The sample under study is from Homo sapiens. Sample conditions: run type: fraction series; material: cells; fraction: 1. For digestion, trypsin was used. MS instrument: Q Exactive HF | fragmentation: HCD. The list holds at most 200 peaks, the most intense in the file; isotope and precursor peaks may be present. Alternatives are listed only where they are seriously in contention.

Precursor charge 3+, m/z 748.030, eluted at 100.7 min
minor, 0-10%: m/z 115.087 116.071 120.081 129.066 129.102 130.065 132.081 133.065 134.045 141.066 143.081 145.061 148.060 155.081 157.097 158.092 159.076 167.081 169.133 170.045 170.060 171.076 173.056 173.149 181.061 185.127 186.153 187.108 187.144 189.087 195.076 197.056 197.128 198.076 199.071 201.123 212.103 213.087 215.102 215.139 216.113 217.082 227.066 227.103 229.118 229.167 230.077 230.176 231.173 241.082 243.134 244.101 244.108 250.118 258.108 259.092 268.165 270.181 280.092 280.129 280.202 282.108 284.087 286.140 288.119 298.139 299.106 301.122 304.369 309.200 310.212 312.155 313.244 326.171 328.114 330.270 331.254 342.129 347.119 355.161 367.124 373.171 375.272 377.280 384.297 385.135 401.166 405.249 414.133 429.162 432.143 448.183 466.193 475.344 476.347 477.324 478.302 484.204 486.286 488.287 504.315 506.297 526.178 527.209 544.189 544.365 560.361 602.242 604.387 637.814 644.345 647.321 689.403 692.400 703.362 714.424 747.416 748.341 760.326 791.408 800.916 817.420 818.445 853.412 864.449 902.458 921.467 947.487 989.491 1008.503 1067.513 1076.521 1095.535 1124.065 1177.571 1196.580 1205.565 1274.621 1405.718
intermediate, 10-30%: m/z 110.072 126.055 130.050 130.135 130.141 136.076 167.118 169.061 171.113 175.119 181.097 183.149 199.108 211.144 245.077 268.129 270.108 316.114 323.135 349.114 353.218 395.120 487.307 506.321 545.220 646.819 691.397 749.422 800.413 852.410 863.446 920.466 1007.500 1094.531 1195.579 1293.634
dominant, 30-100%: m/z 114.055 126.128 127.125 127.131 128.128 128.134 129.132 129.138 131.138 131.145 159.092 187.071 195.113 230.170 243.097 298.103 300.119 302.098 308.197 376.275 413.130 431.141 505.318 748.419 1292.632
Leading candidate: [Acetyl]-AEGEDVPPLPTSSGDGWEK[TMT6plex] (secure)
Chemical formula: C95[13C]4H149N22[15N]O36
Share of listed intensity explained: 60%
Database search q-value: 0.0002
Protein match: TBC1 domain family member 23 (TBC1D23, Q9NUY8)
Protein's organism: Homo sapiens
Peak annotations: 114.06 = b1, 126.13 = tag reporter, 127.13 = tag reporter, 127.13 = tag reporter, 128.13 = tag reporter, 128.13 = tag reporter, 129.13 = tag reporter, 129.14 = tag reporter, 130.14 = tag reporter, 130.14 = tag reporter, 131.14 = tag reporter, 131.15 = tag reporter, 159.09 = Imm-W, 215.10 = a2, 230.08 = int GDG, 230.17 = intact tag, 231.17 = intact tag iso1, 243.10 = b2, 244.10 = b2 iso1, 268.13 = int PTS-H2O, 282.11 = b3-H2O, 284.09 = int GED-H2O, 286.14 = int PTS, 298.10 = int EGE-H2O, 299.11 = int EGE-H2O iso1, 300.12 = b3, 301.12 = b3 iso1, 302.10 = int GED, 308.20 = int PPL, 309.20 = int PPL iso1, 312.16 = int DVP, 316.11 = int EGE, 347.12 = int SSGD, 373.17 = int PTSS, 376.28 = y1, 377.28 = y1 iso1, 401.17 = a4, 405.25 = int PPLP, 429.16 = b4, 431.14 = int EGED, 432.14 = int EGED iso1, 487.31 = y2-H2O, 488.29 = y2-NH3, 505.32 = y2, 506.30 = int PPLPT, 506.32 = y2 iso1, 526.18 = b5-H2O, 544.19 = b5, 545.22 = int PTSSGD, 637.81 = y10-H2O^2+, 646.82 = y10^2+, 647.32 = y10^2+ iso1, 691.40 = y3, 692.40 = y3 iso1, 703.36 = y11^2+, 791.41 = y13-H2O^2+, 800.41 = y13^2+, 800.92 = y13^2+ iso1, 863.45 = y5, 864.45 = y5 iso1, 902.46 = y6-H2O, 920.47 = y6, 921.47 = y6 iso1, 989.49 = y7-H2O, 1007.50 = y7, 1008.50 = y7 iso1, 1076.52 = y8-H2O, 1094.53 = y8, 1095.54 = y8 iso1, 1177.57 = y9-H2O, 1195.58 = y9, 1196.58 = y9 iso1, 1274.62 = y10-H2O, 1292.63 = y10, 1293.63 = y10 iso1, 1405.72 = y11